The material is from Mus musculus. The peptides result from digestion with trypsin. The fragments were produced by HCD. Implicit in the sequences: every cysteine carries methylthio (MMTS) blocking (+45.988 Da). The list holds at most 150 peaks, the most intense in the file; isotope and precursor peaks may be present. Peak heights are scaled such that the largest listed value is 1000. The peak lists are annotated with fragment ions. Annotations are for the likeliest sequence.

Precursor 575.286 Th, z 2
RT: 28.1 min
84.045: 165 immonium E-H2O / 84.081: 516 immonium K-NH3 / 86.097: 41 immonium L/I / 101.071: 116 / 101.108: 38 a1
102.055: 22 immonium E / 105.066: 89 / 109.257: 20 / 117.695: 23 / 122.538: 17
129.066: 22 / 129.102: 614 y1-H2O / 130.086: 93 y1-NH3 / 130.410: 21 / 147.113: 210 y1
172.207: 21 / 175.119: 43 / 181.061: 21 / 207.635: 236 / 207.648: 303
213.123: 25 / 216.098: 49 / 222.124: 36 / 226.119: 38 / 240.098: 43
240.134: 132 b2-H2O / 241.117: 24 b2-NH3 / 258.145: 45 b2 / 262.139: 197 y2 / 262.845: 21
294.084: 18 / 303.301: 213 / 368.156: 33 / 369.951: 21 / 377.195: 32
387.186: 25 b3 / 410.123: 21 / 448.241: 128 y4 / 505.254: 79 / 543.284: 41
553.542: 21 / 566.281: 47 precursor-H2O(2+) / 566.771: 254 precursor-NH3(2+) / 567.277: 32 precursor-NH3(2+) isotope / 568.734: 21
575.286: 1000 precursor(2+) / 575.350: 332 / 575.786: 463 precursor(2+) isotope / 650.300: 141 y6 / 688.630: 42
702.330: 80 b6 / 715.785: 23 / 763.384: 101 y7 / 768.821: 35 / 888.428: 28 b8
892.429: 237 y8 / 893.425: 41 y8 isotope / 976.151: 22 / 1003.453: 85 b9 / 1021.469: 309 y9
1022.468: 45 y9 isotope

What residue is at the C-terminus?
That is lysine (K).

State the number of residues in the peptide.
The peptide has 10 residues.

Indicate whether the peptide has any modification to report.
Modifications to report: none.

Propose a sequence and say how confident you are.
KEELSDSVDK, very high

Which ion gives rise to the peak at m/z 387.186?
You are looking at b3 at m/z 387.186, which corresponds to the first 3 residues (KEE), charge 1+.

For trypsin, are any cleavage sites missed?
The enzyme failed to cut after K1, giving a count of 1.